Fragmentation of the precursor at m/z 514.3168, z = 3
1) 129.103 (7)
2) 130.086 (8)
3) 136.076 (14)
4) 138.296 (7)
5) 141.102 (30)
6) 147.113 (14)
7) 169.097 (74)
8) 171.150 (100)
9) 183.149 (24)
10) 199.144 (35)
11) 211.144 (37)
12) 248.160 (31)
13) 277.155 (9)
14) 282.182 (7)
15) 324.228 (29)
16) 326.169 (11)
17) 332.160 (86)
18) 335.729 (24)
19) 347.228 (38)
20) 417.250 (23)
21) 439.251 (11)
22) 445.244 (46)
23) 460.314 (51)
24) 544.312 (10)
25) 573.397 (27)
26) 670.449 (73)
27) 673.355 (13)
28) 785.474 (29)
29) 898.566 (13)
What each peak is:
147.11: y1 +K
248.16: y2 +T
347.23: y3 +V
460.31: y4 +I
573.40: y5 +I
670.45: y6 +P
335.73: y6++
785.47: y7 +D
898.57: y8 +L
199.14: b2 +VV
129.10: y1-H2O
130.09: y1-NH3
171.15: a2
141.10: internal-PA-CO
169.10: internal-PA
183.15: internal-PI-CO
211.14: internal-PI
277.16: internal-YL
324.23: internal-PII
326.17: internal-LDP
332.16: internal-PAY
445.24: internal-PAYL
673.36: internal-PAYLLD
136.08: Y immonium
Match: VVPAYLLDPIIVTK (very strong, 99%)
Modifications: none; Elemental formula: C75H125N15O19; Calculated monoisotopic mass: 1539.9276 Da; Precursor mass error: +0.6 ppm; Matched intensity: 93%; Bond coverage: 9 of 13; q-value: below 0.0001; Source protein: Sugar ABC transporter substrate-binding protein (xylF, A0A4Y4BA09); Measured neutral mass: 1539.929 Da; Order not shown by the fragments: P3-L6

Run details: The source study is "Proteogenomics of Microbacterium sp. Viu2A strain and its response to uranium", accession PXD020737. Organism(s): Microbacterium sp. Experimental condition: strain: Viu2A. Protein digestion was performed with trypsin. Measurements were performed with Q Exactive HF as the instrument.